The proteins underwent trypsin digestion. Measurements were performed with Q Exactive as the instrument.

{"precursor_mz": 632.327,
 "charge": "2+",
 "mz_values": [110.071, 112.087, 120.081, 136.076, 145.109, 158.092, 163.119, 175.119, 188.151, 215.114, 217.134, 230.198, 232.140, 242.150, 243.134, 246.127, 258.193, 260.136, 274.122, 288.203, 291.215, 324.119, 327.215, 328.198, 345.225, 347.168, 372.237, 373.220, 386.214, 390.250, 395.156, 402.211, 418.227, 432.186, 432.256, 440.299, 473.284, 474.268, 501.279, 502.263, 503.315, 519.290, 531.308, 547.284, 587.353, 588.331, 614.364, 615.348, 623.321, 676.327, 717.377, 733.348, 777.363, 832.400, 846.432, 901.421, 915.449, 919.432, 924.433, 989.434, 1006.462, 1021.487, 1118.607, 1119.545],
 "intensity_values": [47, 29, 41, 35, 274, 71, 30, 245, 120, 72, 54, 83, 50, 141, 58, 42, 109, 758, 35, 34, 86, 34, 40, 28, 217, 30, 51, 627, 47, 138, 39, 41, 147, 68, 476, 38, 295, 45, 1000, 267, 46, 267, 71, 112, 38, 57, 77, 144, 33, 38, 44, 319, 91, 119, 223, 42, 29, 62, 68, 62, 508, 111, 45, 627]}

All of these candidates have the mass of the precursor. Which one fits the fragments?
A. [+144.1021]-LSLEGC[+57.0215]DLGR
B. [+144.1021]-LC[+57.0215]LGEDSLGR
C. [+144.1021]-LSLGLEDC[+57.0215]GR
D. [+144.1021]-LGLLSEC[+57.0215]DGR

Candidate B.

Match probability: 99%
Annotation:
y1: 175.119
y2: 232.140
y3: 345.225
y4: 432.256
y5: 547.284
y6: 676.327
y7: 733.348
y8: 846.432
y9: 1006.462
b1: 258.193
b2: 418.227
b3: 531.308
b4: 588.331
b5: 717.377
b6: 832.400
b7: 919.432
y1-NH3: 158.092
y2-NH3: 215.114
y3-H2O: 327.215
y3-NH3: 328.198
y9-NH3: 989.434
b7-H2O: 901.421
a1: 230.198
a3: 503.315
precursor-H2O^2+: 623.321
Imm-R-NH3: 112.087
intact tag: 145.109